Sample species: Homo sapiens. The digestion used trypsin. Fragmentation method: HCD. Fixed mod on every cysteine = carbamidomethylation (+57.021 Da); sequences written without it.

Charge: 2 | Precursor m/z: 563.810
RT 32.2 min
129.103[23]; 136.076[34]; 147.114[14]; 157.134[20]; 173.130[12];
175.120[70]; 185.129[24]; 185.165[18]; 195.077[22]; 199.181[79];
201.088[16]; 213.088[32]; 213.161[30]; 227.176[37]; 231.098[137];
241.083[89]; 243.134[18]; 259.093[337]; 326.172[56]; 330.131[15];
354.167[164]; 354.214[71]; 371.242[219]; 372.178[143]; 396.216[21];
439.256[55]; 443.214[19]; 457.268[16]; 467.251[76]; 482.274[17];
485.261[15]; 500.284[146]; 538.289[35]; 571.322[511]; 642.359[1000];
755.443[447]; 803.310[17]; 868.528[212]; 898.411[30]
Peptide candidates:
1. EQ(deam)LLAAEPVR | 99%
Molecular formula: C49H83N13O17 | Calculated mass: 1125.6030 Da | Intensity explained: 92% | From protein: UBX domain-containing protein 6 (UBXN6, Q9BZV1) | Position in protein: 258-267 | Organism: Homo sapiens | Order not shown by the fragments: E1-Q2, P8-V9
Assignments: y6 at 642.359; y5 at 571.322; y7 at 755.443; b2 at 259.093; y3 at 371.242; y8 at 868.528; b3-H2O at 354.167; y4 at 500.284; b3 at 372.178; a2 at 231.098; b2-H2O at 241.083; internal LL-CO at 199.181; b4-H2O at 467.251; y3-NH3 at 354.214; y1 at 175.120; internal EPV at 326.172; internal LL at 227.176; b5-H2O at 538.289; internal LA at 185.129; internal LA-CO at 157.134; internal Q(deam)L at 243.134; y4-H2O at 482.274; internal AE at 201.088; a4 at 457.268; b4 at 485.261